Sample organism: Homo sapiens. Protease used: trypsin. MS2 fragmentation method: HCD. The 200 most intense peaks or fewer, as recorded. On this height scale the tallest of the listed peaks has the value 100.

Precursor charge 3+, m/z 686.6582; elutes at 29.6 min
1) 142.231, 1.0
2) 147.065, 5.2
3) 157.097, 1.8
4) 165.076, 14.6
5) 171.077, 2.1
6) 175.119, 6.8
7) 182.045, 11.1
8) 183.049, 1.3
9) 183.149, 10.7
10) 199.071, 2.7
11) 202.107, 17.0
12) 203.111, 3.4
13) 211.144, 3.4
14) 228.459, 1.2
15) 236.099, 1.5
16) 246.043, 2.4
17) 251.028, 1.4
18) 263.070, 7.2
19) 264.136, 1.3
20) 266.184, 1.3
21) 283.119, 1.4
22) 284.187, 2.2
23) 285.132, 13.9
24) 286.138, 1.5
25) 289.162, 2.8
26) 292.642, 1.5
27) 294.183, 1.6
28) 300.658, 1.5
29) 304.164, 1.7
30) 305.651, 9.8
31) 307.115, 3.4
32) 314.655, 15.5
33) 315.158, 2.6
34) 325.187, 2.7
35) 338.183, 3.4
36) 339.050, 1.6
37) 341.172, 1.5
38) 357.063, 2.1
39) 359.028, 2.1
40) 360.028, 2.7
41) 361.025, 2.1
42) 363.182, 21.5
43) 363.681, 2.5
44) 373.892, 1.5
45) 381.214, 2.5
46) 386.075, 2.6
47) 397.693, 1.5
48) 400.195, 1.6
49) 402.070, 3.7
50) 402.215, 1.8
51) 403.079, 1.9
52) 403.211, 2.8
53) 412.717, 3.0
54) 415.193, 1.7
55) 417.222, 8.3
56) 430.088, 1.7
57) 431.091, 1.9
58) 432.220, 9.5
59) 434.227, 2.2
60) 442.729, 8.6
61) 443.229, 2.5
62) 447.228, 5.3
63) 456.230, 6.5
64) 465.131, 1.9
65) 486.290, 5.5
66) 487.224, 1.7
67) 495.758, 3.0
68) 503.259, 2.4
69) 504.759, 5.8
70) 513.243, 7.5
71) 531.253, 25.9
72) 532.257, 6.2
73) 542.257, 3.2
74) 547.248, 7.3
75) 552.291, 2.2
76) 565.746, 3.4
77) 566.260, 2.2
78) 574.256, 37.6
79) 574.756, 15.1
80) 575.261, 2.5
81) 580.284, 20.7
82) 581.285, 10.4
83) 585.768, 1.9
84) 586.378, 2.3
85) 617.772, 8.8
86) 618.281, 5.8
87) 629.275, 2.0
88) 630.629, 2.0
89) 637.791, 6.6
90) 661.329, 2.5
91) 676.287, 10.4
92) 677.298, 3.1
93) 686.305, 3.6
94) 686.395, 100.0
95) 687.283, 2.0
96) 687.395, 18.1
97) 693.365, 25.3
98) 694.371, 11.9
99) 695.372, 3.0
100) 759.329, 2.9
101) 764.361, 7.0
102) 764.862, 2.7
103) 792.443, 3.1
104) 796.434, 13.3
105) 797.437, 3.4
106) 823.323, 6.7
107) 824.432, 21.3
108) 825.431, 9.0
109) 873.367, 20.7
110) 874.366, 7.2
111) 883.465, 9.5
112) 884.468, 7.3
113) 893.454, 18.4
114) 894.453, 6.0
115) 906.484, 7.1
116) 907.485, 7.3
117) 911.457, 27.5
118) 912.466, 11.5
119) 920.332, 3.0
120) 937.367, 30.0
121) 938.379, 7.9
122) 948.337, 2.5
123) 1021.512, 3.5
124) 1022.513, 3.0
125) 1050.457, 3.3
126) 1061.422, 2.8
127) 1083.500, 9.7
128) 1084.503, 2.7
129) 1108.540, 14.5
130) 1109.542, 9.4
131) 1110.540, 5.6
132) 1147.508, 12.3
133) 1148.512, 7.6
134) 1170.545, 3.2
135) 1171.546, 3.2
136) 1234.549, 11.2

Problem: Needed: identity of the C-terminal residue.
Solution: R, that is, arginine.

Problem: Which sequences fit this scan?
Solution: SRDATPPVSPINM[+15.9949]EDQER
How sure: almost certain, 99%

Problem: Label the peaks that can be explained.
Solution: y1 at 175.119, internal PI-CO at 183.149, internal PI at 211.144, internal PPV at 294.183, y2 at 304.164, b6-H2O 2+ at 305.651, b6 2+ at 314.655, b6 2+ M+1 at 315.158, internal PIN at 325.187, b7 2+ at 363.182, b7 2+ M+1 at 363.681, internal PPVS at 381.214, b8 2+ at 412.717, y3-NH3 at 415.193, y3 at 432.220, b9-H2O 2+ at 447.228, b9 2+ at 456.230, b10-H2O 2+ at 495.758, a5 at 503.259, b10 2+ at 504.759, b5-H2O at 513.243, b5 at 531.253, b5 M+1 at 532.257, y9-CH4SO 2+ at 542.257, y4 at 547.248, b11-H2O 2+ at 552.291, y9-NH3 2+ at 565.746, y9 2+ at 574.256, y9 2+ M+1 at 574.756, y9 2+ M+2 at 575.261, y10 2+ at 617.772, y5 at 676.287, y6-CH4SO at 759.329, y13 2+ at 764.361, y13 2+ M+1 at 764.862, a8 at 796.434, a8 M+1 at 797.437, y6 at 823.323, b8 at 824.432, b8 M+1 at 825.431, y7-CH4SO at 873.367, y7-CH4SO M+1 at 874.366, a9 at 883.465, a9 M+1 at 884.468, b9-H2O at 893.454, b9-H2O M+1 at 894.453, b9 at 911.457, b9 M+1 at 912.466, y7-NH3 at 920.332, y7 at 937.367, y8 at 1050.457, y9-CH4SO at 1083.500, y9-CH4SO M+1 at 1084.503, y9 at 1147.508, y9 M+1 at 1148.512, y10-CH4SO at 1170.545, y10-CH4SO M+1 at 1171.546, y10 at 1234.549
Probable second peptide in the scan: DM[+15.9949]SDNVLYQNR (2+, m/z 685.80): b2 at 263.070, y2 at 289.162, y3 at 417.222, b4 at 465.131, y4 at 580.284, y5 at 693.365, y7 at 906.484, y8 at 1021.512, y9 at 1108.540